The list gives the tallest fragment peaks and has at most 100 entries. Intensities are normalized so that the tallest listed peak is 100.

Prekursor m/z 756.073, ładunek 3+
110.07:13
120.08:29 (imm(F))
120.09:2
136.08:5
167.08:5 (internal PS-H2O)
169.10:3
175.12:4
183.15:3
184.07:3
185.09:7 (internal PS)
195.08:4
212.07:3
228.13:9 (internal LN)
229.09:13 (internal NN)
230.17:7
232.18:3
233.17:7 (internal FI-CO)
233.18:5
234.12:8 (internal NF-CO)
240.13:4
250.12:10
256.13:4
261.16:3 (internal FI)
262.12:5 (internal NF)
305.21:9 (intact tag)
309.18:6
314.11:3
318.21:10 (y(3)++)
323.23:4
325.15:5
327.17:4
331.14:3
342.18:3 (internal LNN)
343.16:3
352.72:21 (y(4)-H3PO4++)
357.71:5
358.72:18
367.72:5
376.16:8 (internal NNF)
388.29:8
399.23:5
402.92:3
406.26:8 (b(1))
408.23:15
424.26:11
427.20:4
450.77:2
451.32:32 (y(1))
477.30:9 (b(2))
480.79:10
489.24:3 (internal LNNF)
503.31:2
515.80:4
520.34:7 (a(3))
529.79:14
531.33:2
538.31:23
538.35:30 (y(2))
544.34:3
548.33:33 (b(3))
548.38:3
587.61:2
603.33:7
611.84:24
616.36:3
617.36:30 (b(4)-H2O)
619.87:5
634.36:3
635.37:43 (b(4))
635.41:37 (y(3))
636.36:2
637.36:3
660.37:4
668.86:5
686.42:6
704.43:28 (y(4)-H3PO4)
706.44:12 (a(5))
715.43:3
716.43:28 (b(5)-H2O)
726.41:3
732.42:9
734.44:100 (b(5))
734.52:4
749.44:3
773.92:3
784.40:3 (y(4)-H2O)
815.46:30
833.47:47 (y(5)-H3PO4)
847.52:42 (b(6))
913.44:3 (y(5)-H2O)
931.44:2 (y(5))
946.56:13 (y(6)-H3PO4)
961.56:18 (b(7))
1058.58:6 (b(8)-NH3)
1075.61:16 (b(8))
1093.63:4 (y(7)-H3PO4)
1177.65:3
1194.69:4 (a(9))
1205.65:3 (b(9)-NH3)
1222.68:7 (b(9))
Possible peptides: {"[TMTpro]-TAASVLNNFIES[Phospho]PSK[TMTpro]": 0.99}
Mods: a TMTpro tag on the N-terminus, phosphorylation on S12 and a TMTpro tag on K15
Elemental formula: C85[13C]14H163N20[15N]4O33P
Theoretical neutral mass: 2265.1903 Da
Cleavages seen: 13 of 14
Taxon: Homo sapiens
Observed mass: 2265.197 Da
Order taken from the database: E11-S12

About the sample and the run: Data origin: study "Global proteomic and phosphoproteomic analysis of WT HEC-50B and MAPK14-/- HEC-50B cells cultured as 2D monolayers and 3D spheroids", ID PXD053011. Origin (species): Homo sapiens. Sample details: strain: HEC-50B; material: cells; time: 12 days culture; extract: phosphopeptides (Fe-NTA enrichment); mixed conditions: wild type and MAPK14 knockout, 2D monolayer and 3D spheroid; fraction: 4. Protease for the digest: trypsin. Acquisition: HCD on Orbitrap Exploris 480.